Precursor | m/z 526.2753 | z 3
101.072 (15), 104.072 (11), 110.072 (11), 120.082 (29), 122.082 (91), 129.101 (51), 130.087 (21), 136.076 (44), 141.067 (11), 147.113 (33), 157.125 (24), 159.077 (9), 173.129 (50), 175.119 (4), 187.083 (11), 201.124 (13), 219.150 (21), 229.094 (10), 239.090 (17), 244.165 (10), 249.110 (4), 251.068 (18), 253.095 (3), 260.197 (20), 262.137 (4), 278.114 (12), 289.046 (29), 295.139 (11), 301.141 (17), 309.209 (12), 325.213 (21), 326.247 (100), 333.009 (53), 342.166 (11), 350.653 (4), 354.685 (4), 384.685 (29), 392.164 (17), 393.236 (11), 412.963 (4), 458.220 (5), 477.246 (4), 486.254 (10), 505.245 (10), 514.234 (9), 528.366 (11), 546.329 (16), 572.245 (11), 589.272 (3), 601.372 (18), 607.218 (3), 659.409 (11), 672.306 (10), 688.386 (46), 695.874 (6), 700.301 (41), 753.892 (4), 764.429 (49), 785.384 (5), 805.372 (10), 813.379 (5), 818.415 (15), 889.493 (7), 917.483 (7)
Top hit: ADDRNQLYNNLIK, probability 99%
Modifications: none
Chemical formula: C67H109N21O23
Calculated mass: 1575.8005 Da
Precursor mass error: +2.2 ppm
Share of listed intensity explained: 31%
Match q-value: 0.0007
Observed mass: 1575.804 Da
Order taken from the database: A1-D2, D3-N5, N10-L11
Interpreted peaks: 147.113 is y1 | 260.197 is y2 | 244.165 is y4^2+ | 601.372 is y5 | 764.429 is y6 | 695.874 is y11^2+ | 572.245 is b5 | 700.301 is b6 | 350.653 is b6^2+ | 813.379 is b7 | 129.101 is y1-H2O | 130.087 is y1-NH3 | 278.114 is b5-NH3^2+ | 159.077 is a2 | 672.306 is a6 | 785.384 is a7 | 514.234 is internal DRNQ | 101.072 is immonium Q | 136.076 is immonium Y

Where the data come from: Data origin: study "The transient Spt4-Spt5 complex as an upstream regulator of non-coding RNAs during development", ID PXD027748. The sample originates from Paramecium tetraurelia. The study examines the role of the Spt4-Spt5 elongation complex in germline non-coding transcription during meiosis in Paramecium tetraurelia. Cells expressing 3xFLAG-tagged Spt4mB or Spt5m, and control cells, were harvested at the start of the sexual cycle, and anti-FLAG pull-downs were analysed by mass spectrometry to identify interacting proteins. The sample: material: whole-cell extract; time: beginning of sexual cycle (meiosis); medium: WGP medium, then starved; extract: anti-FLAG immunoprecipitate. Peptides were generated by digestion with trypsin. MS instrument: Q Exactive.